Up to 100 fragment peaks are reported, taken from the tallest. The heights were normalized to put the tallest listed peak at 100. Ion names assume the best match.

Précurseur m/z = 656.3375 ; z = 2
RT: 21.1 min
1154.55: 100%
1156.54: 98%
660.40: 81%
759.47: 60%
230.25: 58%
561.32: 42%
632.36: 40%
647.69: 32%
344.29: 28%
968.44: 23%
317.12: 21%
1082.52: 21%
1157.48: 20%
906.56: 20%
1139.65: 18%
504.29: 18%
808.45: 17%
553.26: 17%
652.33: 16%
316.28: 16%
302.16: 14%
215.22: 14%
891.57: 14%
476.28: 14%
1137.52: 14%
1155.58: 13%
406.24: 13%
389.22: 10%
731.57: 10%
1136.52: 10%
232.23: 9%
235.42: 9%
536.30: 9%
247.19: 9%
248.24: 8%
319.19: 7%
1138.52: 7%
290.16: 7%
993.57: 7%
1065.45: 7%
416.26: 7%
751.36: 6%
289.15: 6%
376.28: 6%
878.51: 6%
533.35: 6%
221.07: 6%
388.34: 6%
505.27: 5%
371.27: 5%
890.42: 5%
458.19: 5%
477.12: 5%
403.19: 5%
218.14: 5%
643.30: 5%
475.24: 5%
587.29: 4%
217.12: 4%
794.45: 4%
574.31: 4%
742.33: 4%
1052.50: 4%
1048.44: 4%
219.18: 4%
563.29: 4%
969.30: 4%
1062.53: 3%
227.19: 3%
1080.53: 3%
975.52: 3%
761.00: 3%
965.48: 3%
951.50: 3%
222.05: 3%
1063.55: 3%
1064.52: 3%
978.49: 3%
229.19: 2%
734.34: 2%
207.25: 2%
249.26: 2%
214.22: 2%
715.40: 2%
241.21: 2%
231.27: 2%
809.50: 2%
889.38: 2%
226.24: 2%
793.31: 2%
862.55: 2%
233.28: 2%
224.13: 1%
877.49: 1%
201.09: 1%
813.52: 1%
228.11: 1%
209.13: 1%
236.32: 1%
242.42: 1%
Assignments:
y2 +GR	232.23
y3 +S	319.19
y4 +S	406.24
y5 +F	553.26
y6 +V	652.33
y7 +V	751.36
y7^2	376.28
y8 +G	808.45
y9 +C(+57.02)	968.44
b1 +(+229.16)-N	344.29
b2 +C(+57.02)	504.29
b3 +G	561.32
b4 +V	660.40
b5 +V	759.47
b6 +F	906.56
b7 +S	993.57
b8 +S	1080.53
b9 +G	1137.52
y2-H2O	214.22
y2-NH3	215.22
y3-NH3	302.16
y4-H2O	388.34
y4-NH3	389.22
y5-NH3	536.30
y7-NH3	734.34
y9-NH3	951.50
b4-NH3	643.30
b5-NH3	742.33
b7-H2O	975.52
b8-H2O	1062.53
a1	316.28
a2	476.28
a3	533.35
a4	632.36
a6	878.51
precursor-H2O^2	647.69
b2 M+1	505.27
y8 M+1	809.50
y9 M+1	969.30
b9 M+1	1138.52
Potential peptides:
  (+229.16)-NC(+57.02)GVVFSSGR - 0.99
Modifications: a TMT 6/10/11-plex tag on the N-terminus and carbamidomethylation on C2; Calculated monoisotopic mass: 1310.6604 Da; Backbone bonds with an ion: 9 of 9; From protein: unspecific monooxygenase (Cyp2c65, Q148B1); Protein positions: 109-118; Organism: Mus musculus; Measured neutral mass: 1310.660 Da; Order not shown by the fragments: none

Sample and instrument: Derived from Mus musculus. Digestion was done with trypsin. Spectra were acquired on Orbitrap Eclipse. Expect fragment mass errors of up to 0.5 m/z.